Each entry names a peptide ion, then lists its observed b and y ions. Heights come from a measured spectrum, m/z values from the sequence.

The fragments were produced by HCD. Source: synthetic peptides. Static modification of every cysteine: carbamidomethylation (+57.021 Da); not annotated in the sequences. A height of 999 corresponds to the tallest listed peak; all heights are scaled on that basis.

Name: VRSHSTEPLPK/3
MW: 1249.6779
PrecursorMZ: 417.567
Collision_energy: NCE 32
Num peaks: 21
147.113 230 y1
227.655 40 y4²⁺
240.638 210 b4²⁺
244.166 999 y2
256.177 30 b2
284.154 180 b5²⁺
334.677 140 b6²⁺
343.209 30 b3
357.250 30 y3
399.199 390 b7²⁺
447.725 599 b8²⁺
454.302 130 y4
480.268 360 b4
504.267 40 b9²⁺
567.300 110 b5
583.345 30 y5
668.347 40 b6
684.393 20 y6
771.425 20 y7
797.390 300 b7
1007.527 30 b9

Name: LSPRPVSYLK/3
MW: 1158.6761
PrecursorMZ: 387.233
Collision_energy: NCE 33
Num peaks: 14
147.113 999 y1
201.123 350 b2
260.197 390 y2
353.710 30 y6²⁺
423.260 70 y3
431.761 50 y7²⁺
454.277 10 b4
480.287 709 y8²⁺
510.292 120 y4
523.803 370 y9²⁺
609.361 20 y5
706.413 120 y6
737.430 10 b7
900.494 130 b8

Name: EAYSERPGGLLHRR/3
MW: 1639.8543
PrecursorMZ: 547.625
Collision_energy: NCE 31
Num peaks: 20
175.119 675 y1
201.087 297 b2
234.643 121 y3²⁺
291.185 94 y4²⁺
331.220 27 y2
453.275 365 y8²⁺
468.279 121 y3
531.326 189 y9²⁺
581.363 41 y4
595.847 81 y10²⁺
639.363 540 y11²⁺
655.828 27 b12²⁺
720.895 999 y12²⁺
733.879 418 b13²⁺
736.326 54 b6
756.413 310 y13²⁺
905.543 41 y8
947.422 41 b9
1060.506 67 b10
1173.590 67 b11

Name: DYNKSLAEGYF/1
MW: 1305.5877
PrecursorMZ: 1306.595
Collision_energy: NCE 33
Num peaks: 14
166.086 50 y1
279.098 699 b2
329.150 70 y2
393.140 490 b3
521.235 509 b4
608.267 999 b5
721.352 450 b6
792.389 310 b7
914.462 200 y8
921.431 190 b8
978.453 100 b9
1028.505 40 y9
1141.516 120 b10
1191.568 40 y10